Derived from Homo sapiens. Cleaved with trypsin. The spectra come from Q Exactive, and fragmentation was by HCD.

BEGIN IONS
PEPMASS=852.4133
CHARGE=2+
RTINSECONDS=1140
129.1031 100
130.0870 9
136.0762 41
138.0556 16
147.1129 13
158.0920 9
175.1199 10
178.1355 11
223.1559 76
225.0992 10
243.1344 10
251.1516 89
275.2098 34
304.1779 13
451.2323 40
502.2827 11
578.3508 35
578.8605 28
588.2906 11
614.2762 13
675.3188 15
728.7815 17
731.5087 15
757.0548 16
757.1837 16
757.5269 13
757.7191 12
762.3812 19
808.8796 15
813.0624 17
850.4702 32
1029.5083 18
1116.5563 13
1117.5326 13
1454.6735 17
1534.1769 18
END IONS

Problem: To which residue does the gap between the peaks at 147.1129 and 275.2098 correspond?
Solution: The step is 128.0969; lysine (K) has residue mass 128.0950 and matches it.

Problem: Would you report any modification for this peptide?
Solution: None to report.

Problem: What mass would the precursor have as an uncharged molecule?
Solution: First m/z − 1.00728, then × 2: 1702.812 Da.

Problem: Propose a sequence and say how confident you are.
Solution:
  HLAEHSPYYEAMKK (confident, 99%)

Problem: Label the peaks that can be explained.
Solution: y1 147.1129 | y2 275.2098 | y8 1029.5083 | y9 1116.5563 | b2 251.1516 | b4 451.2323 | b5 588.2906 | b6 675.3188 | b10²⁺ 614.2762 | y1-H2O 129.1031 | y1-NH3 130.0870 | b3-H2O 304.1779 | a2 223.1559 | internal HS 225.0992 | Imm-Y 136.0762

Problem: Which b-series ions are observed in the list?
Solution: b2, b4, b5, b6 and b10.